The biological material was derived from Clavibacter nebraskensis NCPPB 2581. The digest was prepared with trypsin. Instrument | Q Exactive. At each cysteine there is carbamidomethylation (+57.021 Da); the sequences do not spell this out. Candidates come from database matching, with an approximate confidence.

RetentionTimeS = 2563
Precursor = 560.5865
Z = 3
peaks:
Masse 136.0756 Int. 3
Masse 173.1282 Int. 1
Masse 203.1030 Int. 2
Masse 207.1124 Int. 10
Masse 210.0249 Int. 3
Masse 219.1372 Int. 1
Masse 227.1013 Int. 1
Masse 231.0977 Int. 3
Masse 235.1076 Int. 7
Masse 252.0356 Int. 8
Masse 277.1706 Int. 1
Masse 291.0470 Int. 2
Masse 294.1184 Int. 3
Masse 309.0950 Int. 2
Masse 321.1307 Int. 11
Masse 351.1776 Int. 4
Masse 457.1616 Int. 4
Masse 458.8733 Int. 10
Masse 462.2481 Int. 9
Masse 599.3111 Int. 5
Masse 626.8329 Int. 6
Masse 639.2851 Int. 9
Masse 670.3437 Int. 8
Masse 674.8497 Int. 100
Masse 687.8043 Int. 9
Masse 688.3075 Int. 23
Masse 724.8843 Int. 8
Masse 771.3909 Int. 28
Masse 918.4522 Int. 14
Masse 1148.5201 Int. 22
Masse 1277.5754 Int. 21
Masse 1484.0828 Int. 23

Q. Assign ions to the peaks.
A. 771.3909 = y6, 1148.5201 = y9, 1277.5754 = y10, 918.4522 = y7, 458.8733 = y11+++, 207.1124 = a2, 462.2481 = y3, 639.2851 = y10++, 687.8043 = y11++, 670.3437 = y5, 235.1076 = b2, 599.3111 = y4, 457.1616 = int(PEDD), 136.0756 = Y immonium, 227.1013 = int(PE)

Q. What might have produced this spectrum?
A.
* AYAPEDDFTAHWTR (99%)